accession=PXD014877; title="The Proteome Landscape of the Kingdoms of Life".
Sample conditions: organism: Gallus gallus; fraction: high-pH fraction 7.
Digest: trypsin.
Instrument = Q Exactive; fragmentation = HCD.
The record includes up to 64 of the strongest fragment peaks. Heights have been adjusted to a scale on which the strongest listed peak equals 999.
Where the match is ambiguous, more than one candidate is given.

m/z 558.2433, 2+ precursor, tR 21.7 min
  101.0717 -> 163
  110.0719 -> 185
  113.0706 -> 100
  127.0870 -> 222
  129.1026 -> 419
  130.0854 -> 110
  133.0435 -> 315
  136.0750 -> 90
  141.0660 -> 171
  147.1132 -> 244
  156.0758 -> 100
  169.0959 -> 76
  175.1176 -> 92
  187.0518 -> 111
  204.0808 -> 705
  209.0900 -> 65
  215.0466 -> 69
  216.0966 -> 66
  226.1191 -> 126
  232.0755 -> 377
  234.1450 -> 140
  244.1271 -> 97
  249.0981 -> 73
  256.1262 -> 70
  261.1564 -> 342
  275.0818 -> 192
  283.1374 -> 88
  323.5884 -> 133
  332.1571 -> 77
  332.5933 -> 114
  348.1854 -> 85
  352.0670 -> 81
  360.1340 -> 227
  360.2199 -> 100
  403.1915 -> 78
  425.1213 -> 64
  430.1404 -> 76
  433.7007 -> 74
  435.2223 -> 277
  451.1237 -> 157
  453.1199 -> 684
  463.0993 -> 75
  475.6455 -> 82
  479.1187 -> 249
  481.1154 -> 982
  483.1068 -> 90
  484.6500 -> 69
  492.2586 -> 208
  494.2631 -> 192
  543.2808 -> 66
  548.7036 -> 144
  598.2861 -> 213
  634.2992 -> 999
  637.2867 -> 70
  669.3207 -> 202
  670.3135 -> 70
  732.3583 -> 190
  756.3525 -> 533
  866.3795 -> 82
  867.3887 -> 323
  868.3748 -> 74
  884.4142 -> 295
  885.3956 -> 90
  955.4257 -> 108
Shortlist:
- C[Carbamidomethyl]AQSAYSNSK, confident, 99%
Formula: C44H70N14O18S
Error: +0.6 ppm
Observed mass: 1114.472 Da
Residues the ladder does not order: C1-A2
Annotation: y1 147.1132 | y2 234.1450 | y3 348.1854 | y4 435.2223 | y5 598.2861 | y6 669.3207 | y7 756.3525 | y8 884.4142 | b2 232.0755 | b3 360.1340 | y1-H2O 129.1026 | y1-NH3 130.0854 | y8-NH3 867.3887 | y8-H2O^2 433.7007 | b4-NH3 430.1404 | a1 133.0435 | a2 204.0808 | immonium Q 101.0717 | immonium Y 136.0750